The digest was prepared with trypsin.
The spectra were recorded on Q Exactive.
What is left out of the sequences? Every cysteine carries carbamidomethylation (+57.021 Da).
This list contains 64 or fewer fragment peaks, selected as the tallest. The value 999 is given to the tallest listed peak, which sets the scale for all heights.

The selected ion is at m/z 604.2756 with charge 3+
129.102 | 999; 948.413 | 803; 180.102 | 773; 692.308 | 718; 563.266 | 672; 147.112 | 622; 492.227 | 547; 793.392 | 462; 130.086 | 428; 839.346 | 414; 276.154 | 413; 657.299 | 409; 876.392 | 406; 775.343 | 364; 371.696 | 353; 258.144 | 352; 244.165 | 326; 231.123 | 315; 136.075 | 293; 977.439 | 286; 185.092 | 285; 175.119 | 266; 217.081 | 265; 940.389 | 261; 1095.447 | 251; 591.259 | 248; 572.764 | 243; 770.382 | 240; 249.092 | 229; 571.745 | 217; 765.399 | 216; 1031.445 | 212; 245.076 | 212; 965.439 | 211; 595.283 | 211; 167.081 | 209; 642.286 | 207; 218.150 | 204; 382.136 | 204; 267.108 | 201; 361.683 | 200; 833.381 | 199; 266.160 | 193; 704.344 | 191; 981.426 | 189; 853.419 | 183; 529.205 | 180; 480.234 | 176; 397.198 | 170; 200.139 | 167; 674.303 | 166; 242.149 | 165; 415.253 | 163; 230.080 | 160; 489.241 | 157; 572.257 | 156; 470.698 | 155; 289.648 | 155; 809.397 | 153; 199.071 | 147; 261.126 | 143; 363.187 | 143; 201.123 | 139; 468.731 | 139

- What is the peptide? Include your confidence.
  KHEDFLTTM(+15.99)EASEEK, probability 99%

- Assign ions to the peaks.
  y(1)-H2O = 129.102; y(1)-NH3 = 130.086; y(1) = 147.112; y(2)-H2O = 258.144; b(2) = 266.160; y(2) = 276.154; int(HED) = 382.136; y(8) 2+ = 470.698; y(4) = 492.227; int(HEDF) = 529.205; y(5) = 563.266; b(5) = 657.299; y(6)-H2O = 674.303; y(6) = 692.308; b(6) = 770.382; y(7)-CH4SO = 775.343; y(7) = 839.346; b(7)-H2O = 853.419; y(8)-CH4SO = 876.392; y(8) = 940.389; y(9)-CH4SO = 977.439
Likely co-fragmented peptide: IM(+15.99)DEIDEEAK, 2+, precursor 604.77. Ions: y(2) = 218.150; b(2) = 261.126; y(5) = 591.259; y(6) = 704.344; y(7) = 833.381; y(8) = 948.413; y(9) = 1095.447